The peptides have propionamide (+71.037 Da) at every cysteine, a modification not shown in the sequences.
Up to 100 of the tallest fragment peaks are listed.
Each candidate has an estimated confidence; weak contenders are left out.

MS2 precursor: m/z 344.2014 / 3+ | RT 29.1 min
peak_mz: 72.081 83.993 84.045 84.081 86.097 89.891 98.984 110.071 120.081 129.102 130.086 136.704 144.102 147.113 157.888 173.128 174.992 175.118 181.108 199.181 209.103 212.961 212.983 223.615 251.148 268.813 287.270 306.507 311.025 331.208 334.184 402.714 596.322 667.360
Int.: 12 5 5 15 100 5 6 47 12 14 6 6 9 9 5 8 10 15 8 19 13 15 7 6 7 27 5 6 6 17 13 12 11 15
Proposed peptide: LLHAGAHGVR (0.99)
Modified residues: none; Theoretical neutral mass: 1029.5832 Da; Precursor error: -0.8 ppm; Explained intensity: 68%; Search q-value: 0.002; Protein: Inositol-1-monophosphatase (IMPA2, E1BPR2); Protein's organism: Bos taurus; Precursor neutral mass: 1029.582 Da
Assignments:
175.118: y1
331.208: y3
596.322: y6
667.360: y7
334.184: y7 2+
402.714: y8 2+
268.813: y8 3+
306.507: y9 3+
199.181: a2
181.108: internal-HA-CO
209.103: internal-HA
251.148: internal-LH
72.081: imm. V
86.097: imm. L/I
110.071: imm. H

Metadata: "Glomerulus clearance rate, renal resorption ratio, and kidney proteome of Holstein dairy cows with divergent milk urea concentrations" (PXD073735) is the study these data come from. Sample organism: Bos taurus. Recorded for this sample: strain: German Holstein; material: kidney cortex and medulla; medium: total mixed ration, 15% crude protein. Protease: trypsin. Mass spectrometer: Q Exactive HF.